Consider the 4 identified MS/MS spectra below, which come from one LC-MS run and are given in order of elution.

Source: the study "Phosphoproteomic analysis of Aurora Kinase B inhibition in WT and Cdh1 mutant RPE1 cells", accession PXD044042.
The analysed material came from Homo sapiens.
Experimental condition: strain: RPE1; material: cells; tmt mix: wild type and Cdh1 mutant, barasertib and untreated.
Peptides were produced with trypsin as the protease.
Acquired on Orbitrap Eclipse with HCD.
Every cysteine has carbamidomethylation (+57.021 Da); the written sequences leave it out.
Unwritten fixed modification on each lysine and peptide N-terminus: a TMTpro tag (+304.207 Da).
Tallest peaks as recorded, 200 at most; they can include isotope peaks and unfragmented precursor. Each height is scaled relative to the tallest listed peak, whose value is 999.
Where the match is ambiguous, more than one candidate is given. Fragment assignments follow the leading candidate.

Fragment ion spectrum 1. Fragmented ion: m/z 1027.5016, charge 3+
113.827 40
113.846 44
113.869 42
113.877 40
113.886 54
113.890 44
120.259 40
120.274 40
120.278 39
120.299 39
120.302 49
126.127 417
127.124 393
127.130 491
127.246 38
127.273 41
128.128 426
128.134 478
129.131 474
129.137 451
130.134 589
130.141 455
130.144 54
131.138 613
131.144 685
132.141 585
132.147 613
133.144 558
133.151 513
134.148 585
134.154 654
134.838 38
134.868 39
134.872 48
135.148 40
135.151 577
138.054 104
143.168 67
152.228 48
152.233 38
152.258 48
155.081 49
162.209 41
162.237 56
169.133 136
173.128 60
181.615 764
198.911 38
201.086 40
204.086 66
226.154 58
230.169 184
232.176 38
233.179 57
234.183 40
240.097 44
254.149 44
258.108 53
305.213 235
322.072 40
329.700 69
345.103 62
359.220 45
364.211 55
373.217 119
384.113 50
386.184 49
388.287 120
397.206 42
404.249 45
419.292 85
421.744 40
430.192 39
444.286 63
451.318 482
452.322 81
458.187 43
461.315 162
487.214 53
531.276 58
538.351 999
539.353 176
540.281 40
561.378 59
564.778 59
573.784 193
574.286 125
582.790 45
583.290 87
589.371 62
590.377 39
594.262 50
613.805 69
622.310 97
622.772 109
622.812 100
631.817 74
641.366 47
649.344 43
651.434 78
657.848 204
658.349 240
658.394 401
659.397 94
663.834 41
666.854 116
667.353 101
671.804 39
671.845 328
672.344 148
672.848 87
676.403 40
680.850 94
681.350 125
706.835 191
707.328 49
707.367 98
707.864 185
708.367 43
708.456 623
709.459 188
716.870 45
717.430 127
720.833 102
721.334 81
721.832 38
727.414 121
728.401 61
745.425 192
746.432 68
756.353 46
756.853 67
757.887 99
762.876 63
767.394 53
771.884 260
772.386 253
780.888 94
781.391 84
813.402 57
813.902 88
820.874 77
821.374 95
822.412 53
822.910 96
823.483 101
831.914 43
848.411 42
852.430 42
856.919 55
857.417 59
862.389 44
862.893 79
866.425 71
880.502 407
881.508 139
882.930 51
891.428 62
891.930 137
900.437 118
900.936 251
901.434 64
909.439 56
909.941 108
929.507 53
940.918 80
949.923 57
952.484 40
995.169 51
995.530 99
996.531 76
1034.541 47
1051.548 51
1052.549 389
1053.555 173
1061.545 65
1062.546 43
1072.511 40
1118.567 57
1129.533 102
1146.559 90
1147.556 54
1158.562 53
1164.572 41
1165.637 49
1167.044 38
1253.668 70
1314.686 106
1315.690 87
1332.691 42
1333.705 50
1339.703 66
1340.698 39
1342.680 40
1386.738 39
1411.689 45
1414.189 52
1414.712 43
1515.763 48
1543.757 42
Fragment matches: 126.127 [reporter ion] | 127.124 [reporter ion] | 127.130 [reporter ion] | 128.128 [reporter ion] | 128.134 [reporter ion] | 129.131 [reporter ion] | 129.137 [reporter ion] | 130.134 [reporter ion] | 130.141 [reporter ion] | 130.144 [reporter ion] | 131.138 [reporter ion] | 131.144 [reporter ion] | 132.141 [reporter ion] | 132.147 [reporter ion] | 133.144 [reporter ion] | 133.151 [reporter ion] | 134.148 [reporter ion] | 134.154 [reporter ion] | 135.148 [reporter ion] | 135.151 [reporter ion] | 155.081 [int GP] | 201.086 [int AE] | 254.149 [int GPV] | 305.213 [whole tag] | 329.700 [b3-H2O 2+] | 345.103 [int GN[Deamidated]GD] | 373.217 [b4-H3PO4 2+] | 397.206 [int PVAE] | 421.744 [b5-H3PO4 2+] | 451.318 [y1] | 452.322 [y1 isotope] | 461.315 [b1] | 538.351 [y2] | 539.353 [y2 isotope] | 561.378 [a2] | 573.784 [b8-H3PO4 2+] | 574.286 [b8-H3PO4 2+ isotope] | 589.371 [b2] | 590.377 [b2 isotope] | 594.262 [b7 2+] | 622.310 [b9-H3PO4 2+] | 622.772 [b8 2+] | 622.812 [b9-H3PO4 2+ isotope] | 651.434 [y3] | 658.394 [b3-H2O] | 659.397 [b3-H2O isotope] | 671.845 [b10-H3PO4 2+] | 672.344 [b10-H3PO4 2+ isotope] | 672.848 [b10-H3PO4 2+ 2nd isotope] | 676.403 [b3] | 707.367 [b11-H3PO4 2+] | 708.456 [y4] | 709.459 [y4 isotope] | 720.833 [b10 2+] | 721.334 [b10 2+ isotope] | 721.832 [b10 2+ 2nd isotope] | 745.425 [b4-H3PO4] | 746.432 [b4-H3PO4 isotope] | 756.353 [b11 2+] | 756.853 [b11 2+ isotope] | 771.884 [b12-H3PO4 2+] | 772.386 [b12-H3PO4 2+ isotope] | 820.874 [b12 2+] | 821.374 [b12 2+ isotope] | 822.412 [b13-H3PO4 2+] | 822.910 [b13-H3PO4 2+ isotope] | 823.483 [y5] | 862.389 [b13-H2O 2+] | 862.893 [b13-H2O 2+ isotope] | 880.502 [y6] | 881.508 [y6 isotope] | 909.439 [b15-H3PO4 2+] | 909.941 [b15-H3PO4 2+ isotope] | 929.507 [b6-H3PO4] | 949.923 [b15-NH3 2+] | 995.530 [y7] | 996.531 [y7 isotope] | 1034.541 [y8-H2O] | 1052.549 [y8] | 1053.555 [y8 isotope] | 1146.559 [b8-H3PO4] | 1147.556 [b8-H3PO4 isotope] | 1165.637 [y9] | 1339.703 [y11] | 1340.698 [y11 isotope] | 1342.680 [b10-H3PO4]
ID: RQSS[Phospho]PSCGPVAETSSIGN[Deamidated]GDGISK
Est. probability: 0.90
Molecular formula: C111[13C]14H209N32[15N]4O49PS
Calculated monoisotopic mass: 3079.4779 Da
Bond coverage: 18 of 23

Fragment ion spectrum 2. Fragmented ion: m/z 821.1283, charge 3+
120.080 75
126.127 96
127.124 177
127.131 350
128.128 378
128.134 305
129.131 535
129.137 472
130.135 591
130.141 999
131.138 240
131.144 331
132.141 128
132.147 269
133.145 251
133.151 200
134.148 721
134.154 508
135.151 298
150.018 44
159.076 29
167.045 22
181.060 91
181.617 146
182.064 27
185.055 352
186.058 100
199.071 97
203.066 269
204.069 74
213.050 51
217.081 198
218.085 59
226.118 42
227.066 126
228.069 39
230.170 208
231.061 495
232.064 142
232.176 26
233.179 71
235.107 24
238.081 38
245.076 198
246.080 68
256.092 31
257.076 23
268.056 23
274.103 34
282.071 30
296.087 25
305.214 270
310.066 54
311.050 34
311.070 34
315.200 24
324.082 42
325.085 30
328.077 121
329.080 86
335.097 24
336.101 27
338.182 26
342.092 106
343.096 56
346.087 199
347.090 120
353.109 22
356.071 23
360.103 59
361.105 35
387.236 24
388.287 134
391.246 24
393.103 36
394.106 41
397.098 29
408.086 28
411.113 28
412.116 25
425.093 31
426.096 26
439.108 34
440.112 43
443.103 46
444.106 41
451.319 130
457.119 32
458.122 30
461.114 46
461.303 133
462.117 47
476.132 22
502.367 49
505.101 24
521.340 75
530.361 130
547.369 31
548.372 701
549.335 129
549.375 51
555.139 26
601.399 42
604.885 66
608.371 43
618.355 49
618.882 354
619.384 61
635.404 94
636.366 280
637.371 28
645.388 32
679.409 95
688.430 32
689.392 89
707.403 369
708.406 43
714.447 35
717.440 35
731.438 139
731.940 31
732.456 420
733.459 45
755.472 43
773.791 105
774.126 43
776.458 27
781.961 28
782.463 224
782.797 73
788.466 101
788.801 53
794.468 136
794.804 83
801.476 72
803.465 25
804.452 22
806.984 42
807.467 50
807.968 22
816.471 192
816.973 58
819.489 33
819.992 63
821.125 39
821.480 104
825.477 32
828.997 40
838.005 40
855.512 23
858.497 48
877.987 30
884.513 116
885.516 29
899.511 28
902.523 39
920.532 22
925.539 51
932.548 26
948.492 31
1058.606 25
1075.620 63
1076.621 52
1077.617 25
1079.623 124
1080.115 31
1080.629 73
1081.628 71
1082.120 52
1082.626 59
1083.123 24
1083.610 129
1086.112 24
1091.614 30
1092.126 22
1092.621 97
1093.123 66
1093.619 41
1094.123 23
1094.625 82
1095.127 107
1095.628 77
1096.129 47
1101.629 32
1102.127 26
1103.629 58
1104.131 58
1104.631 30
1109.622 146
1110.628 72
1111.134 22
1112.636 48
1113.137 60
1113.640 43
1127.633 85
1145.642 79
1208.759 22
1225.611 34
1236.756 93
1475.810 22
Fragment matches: 120.080 [Imm-F] | 126.127 [reporter ion] | 127.124 [reporter ion] | 127.131 [reporter ion] | 128.128 [reporter ion] | 128.134 [reporter ion] | 129.131 [reporter ion] | 129.137 [reporter ion] | 130.135 [reporter ion] | 130.141 [reporter ion] | 131.138 [reporter ion] | 131.144 [reporter ion] | 132.141 [reporter ion] | 132.147 [reporter ion] | 133.145 [reporter ion] | 133.151 [reporter ion] | 134.148 [reporter ion] | 134.154 [reporter ion] | 135.151 [reporter ion] | 305.214 [whole tag] | 451.319 [y1] | 521.340 [a2] | 530.361 [y2-H2O] | 548.372 [y2] | 549.335 [b2] | 549.375 [y2 isotope] | 601.399 [int APK] | 608.371 [a3] | 618.355 [b3-H2O] | 618.882 [b6 2+] | 619.384 [b6 2+ isotope] | 635.404 [y3] | 636.366 [b3] | 637.371 [b3 isotope] | 679.409 [a4] | 688.430 [int SAPK] | 689.392 [b4-H2O] | 707.403 [b4] | 708.406 [b4 isotope] | 714.447 [y4-H2O] | 731.438 [b8 2+] | 731.940 [b8 2+ isotope] | 732.456 [y4] | 733.459 [y4 isotope] | 755.472 [int PKPQ] | 776.458 [a5] | 781.961 [b9 2+] | 788.466 [p-H3PO4 3+] | 788.801 [p-H3PO4 3+ isotope] | 801.476 [y5-H3PO4] | 804.452 [b5] | 816.471 [b10-H3PO4 2+] | 816.973 [b10-H3PO4 2+ isotope] | 821.125 [p 3+] | 828.997 [y10-H3PO4 2+] | 877.987 [y10 2+] | 902.523 [y6-H3PO4] | 948.492 [b12-H2O 2+] | 1127.633 [y8-H3PO4] | 1208.759 [a6] | 1225.611 [y8] | 1236.756 [b6]
ID: PFSAPKPQTS[Phospho]PSPK
Est. probability: 0.90
Runners-up: PFSAPKPQT[Phospho]SPSPK (0.10)
Molecular formula: C91[13C]21H181N20[15N]6O32P
Calculated monoisotopic mass: 2460.3599 Da
Bond coverage: 11 of 13
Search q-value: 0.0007

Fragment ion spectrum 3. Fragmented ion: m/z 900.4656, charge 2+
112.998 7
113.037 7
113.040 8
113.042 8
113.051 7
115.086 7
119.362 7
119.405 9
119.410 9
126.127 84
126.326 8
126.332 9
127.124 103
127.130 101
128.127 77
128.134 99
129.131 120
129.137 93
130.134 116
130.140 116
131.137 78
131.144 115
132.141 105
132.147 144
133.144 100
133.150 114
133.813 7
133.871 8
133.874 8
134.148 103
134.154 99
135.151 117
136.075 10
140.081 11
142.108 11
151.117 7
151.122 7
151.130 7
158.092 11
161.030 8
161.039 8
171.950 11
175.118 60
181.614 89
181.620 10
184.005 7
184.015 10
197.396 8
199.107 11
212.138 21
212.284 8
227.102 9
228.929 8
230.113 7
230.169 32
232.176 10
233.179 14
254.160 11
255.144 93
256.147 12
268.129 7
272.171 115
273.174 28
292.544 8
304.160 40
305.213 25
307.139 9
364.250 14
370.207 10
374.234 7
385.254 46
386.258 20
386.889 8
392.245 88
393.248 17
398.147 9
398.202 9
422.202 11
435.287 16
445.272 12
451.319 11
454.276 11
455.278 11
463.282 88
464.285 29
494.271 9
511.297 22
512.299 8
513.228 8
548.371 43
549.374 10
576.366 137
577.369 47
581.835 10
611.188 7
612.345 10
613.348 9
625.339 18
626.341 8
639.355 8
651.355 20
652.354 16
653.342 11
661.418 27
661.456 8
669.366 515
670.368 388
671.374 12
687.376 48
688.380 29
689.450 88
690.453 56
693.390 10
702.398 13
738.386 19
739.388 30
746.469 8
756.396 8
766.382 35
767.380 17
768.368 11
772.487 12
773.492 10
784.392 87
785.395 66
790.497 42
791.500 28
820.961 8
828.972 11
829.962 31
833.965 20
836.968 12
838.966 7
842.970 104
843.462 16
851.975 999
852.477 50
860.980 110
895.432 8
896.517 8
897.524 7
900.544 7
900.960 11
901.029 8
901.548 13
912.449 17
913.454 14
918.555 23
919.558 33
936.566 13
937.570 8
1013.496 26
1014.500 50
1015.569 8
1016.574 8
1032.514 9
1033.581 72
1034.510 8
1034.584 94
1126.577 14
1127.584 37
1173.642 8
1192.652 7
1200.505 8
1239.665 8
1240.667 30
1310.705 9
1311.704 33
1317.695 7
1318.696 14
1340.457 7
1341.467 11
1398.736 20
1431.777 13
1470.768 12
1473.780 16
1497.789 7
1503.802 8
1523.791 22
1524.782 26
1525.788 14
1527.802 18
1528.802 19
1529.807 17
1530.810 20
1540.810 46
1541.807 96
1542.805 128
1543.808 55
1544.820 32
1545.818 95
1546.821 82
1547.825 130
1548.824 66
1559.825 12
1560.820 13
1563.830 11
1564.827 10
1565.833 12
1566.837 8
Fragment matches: 126.127 [reporter ion] | 127.124 [reporter ion] | 127.130 [reporter ion] | 128.127 [reporter ion] | 128.134 [reporter ion] | 129.131 [reporter ion] | 129.137 [reporter ion] | 130.134 [reporter ion] | 130.140 [reporter ion] | 131.137 [reporter ion] | 131.144 [reporter ion] | 132.141 [reporter ion] | 132.147 [reporter ion] | 133.144 [reporter ion] | 133.150 [reporter ion] | 134.148 [reporter ion] | 134.154 [reporter ion] | 135.151 [reporter ion] | 158.092 [y1-NH3] | 175.118 [y1] | 254.160 [y2-H2O] | 255.144 [y2-NH3] | 256.147 [y2-NH3 isotope] | 272.171 [y2] | 273.174 [y2 isotope] | 305.213 [whole tag] | 364.250 [a1] | 385.254 [y3] | 386.258 [y3 isotope] | 392.245 [b1] | 393.248 [b1 isotope] | 435.287 [a2] | 445.272 [b2-H2O] | 454.276 [y4-H2O] | 463.282 [b2] | 464.285 [b2 isotope] | 511.297 [y5-H2O] | 512.299 [y5-H2O isotope] | 548.371 [a3] | 549.374 [a3 isotope] | 576.366 [b3] | 577.369 [b3 isotope] | 612.345 [y6-H3PO4] | 661.456 [a4] | 669.366 [y7-H3PO4] | 670.368 [y7-H3PO4 isotope] | 671.374 [y7-H3PO4 2nd isotope] | 689.450 [b4] | 690.453 [b4 isotope] | 772.487 [b5-H2O] | 773.492 [b5-H2O isotope] | 784.392 [y8-H3PO4] | 785.395 [y8-H3PO4 isotope] | 790.497 [b5] | 791.500 [b5 isotope] | 912.449 [y9-H3PO4] | 913.454 [y9-H3PO4 isotope] | 918.555 [b6] | 1013.496 [y10-H3PO4] | 1015.569 [b7-H2O] | 1016.574 [b7-H2O isotope] | 1033.581 [b7] | 1126.577 [y11-H3PO4] | 1173.642 [b9-H3PO4] | 1239.665 [y12-H3PO4] | 1310.705 [y13-H3PO4] | 1317.695 [b11-H3PO4]
ID: SALLTQN[Deamidated]GT[Phospho]GSLPR
Est. probability: 0.90
Molecular formula: C67[13C]7H128N19[15N]2O28P
Calculated monoisotopic mass: 1798.9151 Da
Bond coverage: 10 of 13

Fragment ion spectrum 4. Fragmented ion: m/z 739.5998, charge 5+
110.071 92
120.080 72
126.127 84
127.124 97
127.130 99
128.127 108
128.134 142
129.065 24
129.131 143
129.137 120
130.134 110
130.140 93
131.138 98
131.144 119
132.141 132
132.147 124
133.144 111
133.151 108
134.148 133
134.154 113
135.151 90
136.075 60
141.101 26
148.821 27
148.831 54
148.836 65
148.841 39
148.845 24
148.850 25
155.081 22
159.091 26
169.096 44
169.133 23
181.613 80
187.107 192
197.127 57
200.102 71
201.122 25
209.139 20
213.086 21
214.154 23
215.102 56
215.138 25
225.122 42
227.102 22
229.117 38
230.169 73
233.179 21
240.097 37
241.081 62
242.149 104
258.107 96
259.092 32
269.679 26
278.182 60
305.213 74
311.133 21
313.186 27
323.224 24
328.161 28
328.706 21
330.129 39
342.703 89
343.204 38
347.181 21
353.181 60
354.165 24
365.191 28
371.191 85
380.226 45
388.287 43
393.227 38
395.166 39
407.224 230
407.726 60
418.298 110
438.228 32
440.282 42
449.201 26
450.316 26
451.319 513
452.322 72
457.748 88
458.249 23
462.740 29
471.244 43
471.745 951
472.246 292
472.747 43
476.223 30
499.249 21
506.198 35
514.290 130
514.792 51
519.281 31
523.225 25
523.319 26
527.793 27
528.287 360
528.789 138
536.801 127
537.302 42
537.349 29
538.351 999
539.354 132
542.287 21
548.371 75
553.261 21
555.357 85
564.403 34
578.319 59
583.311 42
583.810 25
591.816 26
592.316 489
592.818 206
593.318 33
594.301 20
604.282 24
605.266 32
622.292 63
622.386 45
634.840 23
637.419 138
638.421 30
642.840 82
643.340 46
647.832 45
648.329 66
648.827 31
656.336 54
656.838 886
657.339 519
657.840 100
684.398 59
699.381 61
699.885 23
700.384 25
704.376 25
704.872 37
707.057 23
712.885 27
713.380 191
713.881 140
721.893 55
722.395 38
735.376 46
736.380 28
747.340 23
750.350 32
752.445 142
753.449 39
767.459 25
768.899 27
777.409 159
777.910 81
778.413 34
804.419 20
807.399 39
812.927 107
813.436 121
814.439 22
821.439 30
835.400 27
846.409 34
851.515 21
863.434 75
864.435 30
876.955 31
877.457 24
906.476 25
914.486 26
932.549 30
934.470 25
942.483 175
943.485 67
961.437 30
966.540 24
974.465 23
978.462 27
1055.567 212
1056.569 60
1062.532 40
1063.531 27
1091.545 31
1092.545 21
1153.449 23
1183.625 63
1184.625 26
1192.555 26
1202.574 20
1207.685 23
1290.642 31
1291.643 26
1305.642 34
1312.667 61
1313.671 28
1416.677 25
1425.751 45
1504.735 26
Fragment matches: 110.071 [Imm-H] | 126.127 [reporter ion] | 127.124 [reporter ion] | 127.130 [reporter ion] | 128.127 [reporter ion] | 128.134 [reporter ion] | 129.131 [reporter ion] | 129.137 [reporter ion] | 130.134 [reporter ion] | 130.140 [reporter ion] | 131.138 [reporter ion] | 131.144 [reporter ion] | 132.141 [reporter ion] | 132.147 [reporter ion] | 133.144 [reporter ion] | 133.151 [reporter ion] | 134.148 [reporter ion] | 134.154 [reporter ion] | 135.151 [reporter ion] | 169.096 [int VS-H2O] | 187.107 [int VS] | 200.102 [int QA] | 201.122 [int ID-CO] | 214.154 [int IQ-CO] | 215.102 [int DV] | 229.117 [int ID] | 240.097 [int QE-H2O] | 241.081 [int EE-H2O] | 242.149 [int IQ] | 258.107 [int QE] | 259.092 [int EE] | 269.679 [y2 2+] | 278.182 [b2 2+] | 305.213 [whole tag] | 313.186 [int LQA] | 328.161 [int QAQ] | 330.129 [int DVD] | 342.703 [b3 2+] | 343.204 [b3 2+ isotope] | 353.181 [int EIQ-H2O] | 365.191 [int QHV] | 371.191 [int EIQ] | 395.166 [int EQH] | 407.224 [b4 2+] | 407.726 [b4 2+ isotope] | 418.298 [b1] | 451.319 [y1] | 452.322 [y1 isotope] | 462.740 [b5-H2O 2+] | 471.745 [b5 2+] | 472.246 [b5 2+ isotope] | 472.747 [b5 2+ 2nd isotope] | 499.249 [int QELQ] | 519.281 [b6-H2O 2+] | 523.225 [int QEQH] | 528.287 [b6 2+] | 528.789 [b6 2+ isotope] | 537.349 [b2-H2O] | 538.351 [y2] | 539.354 [y2 isotope] | 555.357 [b2] | 583.311 [b7-H2O 2+] | 583.810 [b7-H2O 2+ isotope] | 592.316 [b7 2+] | 592.818 [b7 2+ isotope] | 593.318 [b7 2+ 2nd isotope] | 637.419 [y3] | 638.421 [y3 isotope] | 647.832 [b8-H2O 2+] | 648.329 [b8-NH3 2+] | 648.827 [b8-NH3 2+ isotope] | 656.838 [b8 2+] | 657.339 [b8 2+ isotope] | 657.840 [b8 2+ 2nd isotope] | 684.398 [b3] | 704.376 [b9-H2O 2+] | 704.872 [b9-NH3 2+] | 713.380 [b9 2+] | 713.881 [b9 2+ isotope] | 752.445 [y4] | 753.449 [y4 isotope] | 768.899 [b10-NH3 2+] | 777.409 [b10 2+] | 777.910 [b10 2+ isotope] | 778.413 [b10 2+ 2nd isotope] | 804.419 [b11-NH3 2+] | 812.927 [b11 2+] | 813.436 [b4] | 814.439 [b4 isotope] | 851.515 [y5] | 876.955 [b12 2+] | 877.457 [b12 2+ isotope] | 906.476 [y13-NH3 2+] | 914.486 [a5] | 942.483 [b5] | 943.485 [b5 isotope] | 966.540 [y6] | 1055.567 [b6] | 1056.569 [b6 isotope] | 1183.625 [b7] | 1184.625 [b7 isotope] | 1207.685 [y8] | 1312.667 [b8] | 1313.671 [b8 isotope] | 1425.751 [b9]
ID: LHEEEIQELQAQIQEQHVQIDVDVSK
Est. probability: 0.99
Molecular formula: C148[13C]14H263N39[15N]4O54
Calculated monoisotopic mass: 3692.9507 Da
Bond coverage: 19 of 25
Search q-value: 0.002